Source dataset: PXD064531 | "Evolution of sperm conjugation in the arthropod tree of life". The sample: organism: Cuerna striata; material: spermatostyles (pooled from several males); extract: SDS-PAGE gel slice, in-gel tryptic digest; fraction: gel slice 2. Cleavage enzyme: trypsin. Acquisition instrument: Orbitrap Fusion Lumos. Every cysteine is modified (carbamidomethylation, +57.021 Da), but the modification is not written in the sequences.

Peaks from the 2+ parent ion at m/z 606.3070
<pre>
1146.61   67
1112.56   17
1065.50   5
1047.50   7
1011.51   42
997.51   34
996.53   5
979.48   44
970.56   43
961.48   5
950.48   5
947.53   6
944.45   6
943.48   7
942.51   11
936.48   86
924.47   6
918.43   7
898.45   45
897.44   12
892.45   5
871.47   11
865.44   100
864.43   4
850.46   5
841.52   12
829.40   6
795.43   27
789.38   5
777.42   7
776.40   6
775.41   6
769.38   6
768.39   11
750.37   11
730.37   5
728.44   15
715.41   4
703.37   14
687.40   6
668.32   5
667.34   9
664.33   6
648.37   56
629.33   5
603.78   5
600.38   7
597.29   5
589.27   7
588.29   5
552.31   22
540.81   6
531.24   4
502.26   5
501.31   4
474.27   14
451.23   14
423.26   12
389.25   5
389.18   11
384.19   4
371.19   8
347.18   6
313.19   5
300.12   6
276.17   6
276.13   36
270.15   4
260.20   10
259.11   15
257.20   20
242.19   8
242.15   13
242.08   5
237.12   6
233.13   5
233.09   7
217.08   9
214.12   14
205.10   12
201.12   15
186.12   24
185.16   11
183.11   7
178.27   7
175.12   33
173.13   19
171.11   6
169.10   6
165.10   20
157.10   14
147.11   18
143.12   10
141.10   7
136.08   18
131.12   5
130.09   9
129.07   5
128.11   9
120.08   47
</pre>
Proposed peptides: {"FQAPTDYLTR": "99%"}
Mods: none | Molecular formula: C55H82N14O17 | Monoisotopic mass: 1210.5982 Da | Mass error: +1.0 ppm | Intensity explained: 30% | Bonds covered: 8 of 9 | Protein: Protein kinase domain-containing protein (g.11557, A0A1B6ERU0) | Position in protein: 71-80 | Measured neutral mass: 1210.599 Da
Marked peaks:
120.08,imm(F)
136.08,imm(Y)
175.12,y1
259.11,b2-NH3
276.13,b2
276.17,y2
347.18,b3
389.25,y3
552.31,y4
667.34,y5
750.37,y6-H2O
768.39,y6
865.44,y7
918.43,b8-H2O
936.48,y8
1047.50,y9-NH3